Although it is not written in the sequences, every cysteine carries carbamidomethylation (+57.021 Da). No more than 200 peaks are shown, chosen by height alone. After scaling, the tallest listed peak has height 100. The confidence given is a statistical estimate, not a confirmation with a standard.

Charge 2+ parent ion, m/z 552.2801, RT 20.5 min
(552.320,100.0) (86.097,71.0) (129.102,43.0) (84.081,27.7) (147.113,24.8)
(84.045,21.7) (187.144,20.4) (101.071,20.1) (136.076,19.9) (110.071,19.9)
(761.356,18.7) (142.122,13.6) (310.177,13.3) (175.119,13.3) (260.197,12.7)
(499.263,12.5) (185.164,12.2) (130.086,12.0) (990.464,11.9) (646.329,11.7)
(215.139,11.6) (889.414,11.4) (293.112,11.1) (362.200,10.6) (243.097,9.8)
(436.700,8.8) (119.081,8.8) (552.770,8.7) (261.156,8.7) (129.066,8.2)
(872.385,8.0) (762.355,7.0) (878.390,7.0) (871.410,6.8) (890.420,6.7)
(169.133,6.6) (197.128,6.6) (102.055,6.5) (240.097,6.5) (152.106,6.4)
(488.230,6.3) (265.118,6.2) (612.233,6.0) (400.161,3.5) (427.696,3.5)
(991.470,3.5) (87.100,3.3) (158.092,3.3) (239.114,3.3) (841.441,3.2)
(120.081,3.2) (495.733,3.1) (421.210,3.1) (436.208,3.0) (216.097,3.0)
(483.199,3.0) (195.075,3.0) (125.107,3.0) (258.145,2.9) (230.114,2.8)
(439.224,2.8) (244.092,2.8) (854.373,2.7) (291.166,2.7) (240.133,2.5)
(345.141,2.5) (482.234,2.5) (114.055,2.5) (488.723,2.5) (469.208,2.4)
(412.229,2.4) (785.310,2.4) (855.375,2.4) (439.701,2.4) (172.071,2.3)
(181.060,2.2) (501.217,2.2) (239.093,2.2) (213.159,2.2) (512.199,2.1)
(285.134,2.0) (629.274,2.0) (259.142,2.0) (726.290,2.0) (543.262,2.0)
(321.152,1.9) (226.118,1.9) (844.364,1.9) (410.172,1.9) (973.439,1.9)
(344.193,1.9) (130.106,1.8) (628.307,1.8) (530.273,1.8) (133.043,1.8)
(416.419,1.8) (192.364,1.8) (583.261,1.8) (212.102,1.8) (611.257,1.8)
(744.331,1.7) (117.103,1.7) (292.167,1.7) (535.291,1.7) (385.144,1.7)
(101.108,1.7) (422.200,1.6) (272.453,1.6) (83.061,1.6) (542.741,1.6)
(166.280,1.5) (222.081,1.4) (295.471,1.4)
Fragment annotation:
mz,ion
147.113,y1
261.156,y2
362.200,y3
499.263,y4
646.329,y5
761.356,y6
889.414,y7
990.464,y8
495.733,y8++
215.139,b2
422.200,b7++
129.102,y1-H2O
130.086,y1-NH3
344.193,y3-H2O
482.234,y4-NH3
744.331,y6-NH3
871.410,y7-H2O
872.385,y7-NH3
436.208,y7-H2O++
436.700,y7-NH3++
973.439,y8-NH3
197.128,b2-H2O
187.144,a2
212.102,internal TQ-H2O
216.097,internal TN
230.114,internal TQ
239.114,internal HT
244.092,internal QD
285.134,internal FH
345.141,internal TQD
400.161,internal DFH
84.045,imm. Q-NH3
84.081,imm. K-NH3
86.097,imm. L/I
101.071,imm. Q
101.108,imm. K
110.071,imm. H
120.081,imm. F
87.100,imm. L/I isotope
130.106,y1-H2O isotope
762.355,y6 isotope
890.420,y7 isotope
991.470,y8 isotope
Matches:
- LTQDFHTNK (0.99)
Theoretical neutral mass: 1102.5407 Da
Error: +4.5 ppm
Share of listed intensity explained: 54%
Backbone bonds with an ion: 8 of 8
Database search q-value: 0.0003
Stretches of unproven order: none

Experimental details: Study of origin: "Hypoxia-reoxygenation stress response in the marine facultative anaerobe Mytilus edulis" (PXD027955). Sample source (organism): Mytilus edulis. Sample details: material: digestive gland mitochondria; extract: phosphoprotein enrichment; treatment: hypoxia-reoxygenation (10 min anoxia, 15 min reoxygenation). Cleaved with trypsin. Instrument of acquisition: Q Exactive.